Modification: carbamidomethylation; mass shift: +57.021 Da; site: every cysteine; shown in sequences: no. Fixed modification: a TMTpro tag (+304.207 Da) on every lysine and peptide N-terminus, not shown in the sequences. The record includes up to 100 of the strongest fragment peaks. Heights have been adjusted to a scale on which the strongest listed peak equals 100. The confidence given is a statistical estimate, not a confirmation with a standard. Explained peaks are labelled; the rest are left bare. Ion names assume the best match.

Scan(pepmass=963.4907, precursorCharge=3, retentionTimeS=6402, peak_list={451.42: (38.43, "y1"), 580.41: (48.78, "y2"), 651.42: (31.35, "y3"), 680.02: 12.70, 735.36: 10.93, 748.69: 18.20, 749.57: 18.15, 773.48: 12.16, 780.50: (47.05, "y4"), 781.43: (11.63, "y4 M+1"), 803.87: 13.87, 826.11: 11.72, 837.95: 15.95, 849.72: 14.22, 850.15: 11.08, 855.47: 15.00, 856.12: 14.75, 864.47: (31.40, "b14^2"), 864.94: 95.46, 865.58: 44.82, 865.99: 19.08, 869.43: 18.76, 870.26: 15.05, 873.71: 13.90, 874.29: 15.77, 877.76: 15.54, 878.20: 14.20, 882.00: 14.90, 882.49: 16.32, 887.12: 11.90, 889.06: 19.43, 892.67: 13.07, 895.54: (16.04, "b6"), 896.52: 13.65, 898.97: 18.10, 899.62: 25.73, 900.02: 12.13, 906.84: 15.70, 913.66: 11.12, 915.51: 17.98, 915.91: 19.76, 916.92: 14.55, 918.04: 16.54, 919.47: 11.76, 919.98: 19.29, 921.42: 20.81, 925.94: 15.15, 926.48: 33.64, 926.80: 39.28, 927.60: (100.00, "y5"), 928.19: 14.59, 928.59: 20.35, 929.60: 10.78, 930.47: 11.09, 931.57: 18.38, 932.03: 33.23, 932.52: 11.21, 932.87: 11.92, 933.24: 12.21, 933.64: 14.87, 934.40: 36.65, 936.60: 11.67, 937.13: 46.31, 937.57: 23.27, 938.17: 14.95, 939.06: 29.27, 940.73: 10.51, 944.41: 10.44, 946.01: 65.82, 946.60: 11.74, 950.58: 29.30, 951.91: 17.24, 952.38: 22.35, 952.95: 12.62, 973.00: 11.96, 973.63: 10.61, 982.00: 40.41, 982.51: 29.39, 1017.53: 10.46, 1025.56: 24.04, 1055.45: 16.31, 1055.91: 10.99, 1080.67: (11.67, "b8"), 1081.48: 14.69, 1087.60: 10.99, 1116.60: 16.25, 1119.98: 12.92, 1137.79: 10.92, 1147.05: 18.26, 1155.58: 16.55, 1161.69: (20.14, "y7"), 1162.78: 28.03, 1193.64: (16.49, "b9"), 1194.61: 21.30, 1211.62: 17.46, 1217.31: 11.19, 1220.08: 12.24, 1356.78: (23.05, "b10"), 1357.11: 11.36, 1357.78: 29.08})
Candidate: GGESIFGQLYGDQASFFEAEK, probability 99%
Elemental formula: C119[13C]14H196N26[15N]4O41
Precursor mass error: -0.8 ppm
Intensity explained: 19%
Bond coverage: 10 of 20
Protein: Peptidyl-prolyl cis-trans isomerase-like 4 (PPIL4, Q8WUA2)
Protein's organism: Homo sapiens

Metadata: Sample species: Homo sapiens. OOPS (AGPC phase partition) interfaces and inputs solubilised in RapiGest, reduced, alkylated, trypsin digested, TMTpro labelled, high-pH reverse-phase fractionated; nano-LC C18 on Orbitrap Eclipse, DDA with TMT MS2/MS3. Sample details: material: cultured cells; extract: OOPS interface (RNA-bound proteins); mixed conditions: mesothelioma patient-derived cell lines 7T, 8T, 13T and healthy primary control cells. The protease used was trypsin. Precursors were fragmented using CID. MS2 resolution: low (0.5 m/z tolerance).